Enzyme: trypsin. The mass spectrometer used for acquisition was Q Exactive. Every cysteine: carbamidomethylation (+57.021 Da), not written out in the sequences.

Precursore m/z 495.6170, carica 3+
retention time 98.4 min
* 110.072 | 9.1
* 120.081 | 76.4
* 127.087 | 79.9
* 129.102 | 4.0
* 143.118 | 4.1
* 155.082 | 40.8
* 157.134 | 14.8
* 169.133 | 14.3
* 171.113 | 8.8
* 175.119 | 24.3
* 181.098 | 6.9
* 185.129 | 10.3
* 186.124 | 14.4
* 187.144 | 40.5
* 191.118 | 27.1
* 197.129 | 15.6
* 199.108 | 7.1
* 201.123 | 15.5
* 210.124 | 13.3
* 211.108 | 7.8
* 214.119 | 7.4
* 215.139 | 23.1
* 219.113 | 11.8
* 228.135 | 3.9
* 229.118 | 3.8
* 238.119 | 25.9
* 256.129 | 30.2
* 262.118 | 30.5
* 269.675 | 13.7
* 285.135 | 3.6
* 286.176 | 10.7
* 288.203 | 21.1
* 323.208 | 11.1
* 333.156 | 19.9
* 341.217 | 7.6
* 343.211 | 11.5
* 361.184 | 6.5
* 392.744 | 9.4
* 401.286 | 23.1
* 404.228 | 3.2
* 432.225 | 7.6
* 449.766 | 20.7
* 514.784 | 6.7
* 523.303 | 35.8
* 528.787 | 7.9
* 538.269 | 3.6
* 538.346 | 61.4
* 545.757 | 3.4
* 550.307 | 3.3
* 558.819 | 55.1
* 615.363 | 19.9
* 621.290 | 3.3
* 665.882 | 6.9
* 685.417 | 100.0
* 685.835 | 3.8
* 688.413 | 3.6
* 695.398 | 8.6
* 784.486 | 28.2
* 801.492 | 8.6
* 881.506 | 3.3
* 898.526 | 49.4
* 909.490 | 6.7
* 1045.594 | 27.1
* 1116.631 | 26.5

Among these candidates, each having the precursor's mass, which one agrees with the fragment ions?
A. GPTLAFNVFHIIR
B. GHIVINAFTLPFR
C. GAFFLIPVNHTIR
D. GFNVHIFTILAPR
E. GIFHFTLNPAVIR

Result: A, GPTLAFNVFHIIR. The b and y ions that match come to 19 for A, 2 for B, 2 for C, 2 for D and 3 for E.

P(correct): 0.99
Annotated peaks: 685.417 -> y5 | 127.087 -> a2 | 120.081 -> imm. F | 538.346 -> y4 | 558.819 -> y9++ | 898.526 -> y7 | 155.082 -> b2 | 187.144 -> int TL-CO | 523.303 -> y8++ | 262.118 -> int FN | 256.129 -> b3 | 784.486 -> y6 | 191.118 -> int AF-CO | 1045.594 -> y8 | 1116.631 -> y9 | 238.119 -> b3-H2O | 175.119 -> y1 | 401.286 -> y3 | 215.139 -> int TL | 288.203 -> y2 | 449.766 -> y7++ | 333.156 -> int AFN | 615.363 -> y10++ | 197.129 -> int TL-H2O | 157.134 -> int LA-CO | 186.124 -> int NV-CO | 269.675 -> y4++ | 219.113 -> int AF | 343.211 -> y5++ | 286.176 -> int TLA | 185.129 -> int LA | 392.744 -> y6++ | 110.072 -> imm. H | 171.113 -> int PT-CO | 432.225 -> int AFNV | 214.119 -> int NV | 199.108 -> int PT | 181.098 -> int PT-H2O | 665.882 -> y11++ | 514.784 -> y8-NH3++ | 361.184 -> int FNV | 228.135 -> a3 | 285.135 -> int FH | 881.506 -> y7-NH3 | 550.307 -> y9-NH3++